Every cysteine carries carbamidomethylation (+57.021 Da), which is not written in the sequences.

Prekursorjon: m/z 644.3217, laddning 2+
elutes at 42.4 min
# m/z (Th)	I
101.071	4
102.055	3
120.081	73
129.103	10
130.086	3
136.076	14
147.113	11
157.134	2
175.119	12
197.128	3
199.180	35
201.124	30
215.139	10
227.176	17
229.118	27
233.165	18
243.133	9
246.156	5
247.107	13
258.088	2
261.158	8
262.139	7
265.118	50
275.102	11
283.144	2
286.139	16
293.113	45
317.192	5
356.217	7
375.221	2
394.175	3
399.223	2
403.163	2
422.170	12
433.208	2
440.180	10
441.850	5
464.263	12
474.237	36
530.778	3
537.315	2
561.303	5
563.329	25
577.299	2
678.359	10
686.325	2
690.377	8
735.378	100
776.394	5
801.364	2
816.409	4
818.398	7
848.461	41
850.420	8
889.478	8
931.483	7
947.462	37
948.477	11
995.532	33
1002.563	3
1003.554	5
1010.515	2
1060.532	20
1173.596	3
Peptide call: EYFIGDVFAAR
Est. probability: 0.99
Also possible: none
Formula: C61H86N14O17
Theoretical neutral mass: 1286.6295 Da
Precursor error: -0.5 ppm
Intensity explained: 57%
From protein: Exportin-6 (XPO6, Q96QU8)
Protein positions: 569-579
Precursor neutral mass: 1286.629 Da
Order taken from the database: E1-Y2
Fragment assignments: 102.06 a1 | 120.08 Imm-F | 136.08 Imm-Y | 175.12 y1 | 233.17 int FI-CO | 246.16 y2 | 261.16 int FI | 265.12 a2 | 275.10 b2-H2O | 286.14 int IGD | 293.11 b2 | 317.19 y3 | 422.17 b3-H2O | 433.21 int FIGD | 440.18 b3 | 464.26 y4 | 563.33 y5 | 678.36 y6 | 735.38 y7 | 848.46 y8 | 995.53 y9

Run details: Derived from Homo sapiens. Recorded for this sample: run type: fraction series; strain: Hep3B; material: cells; health: hepatocellular carcinoma; method: Q Exactive, data-dependent LC-MS/MS; fraction: fraction 9. Which fragmentation method? HCD.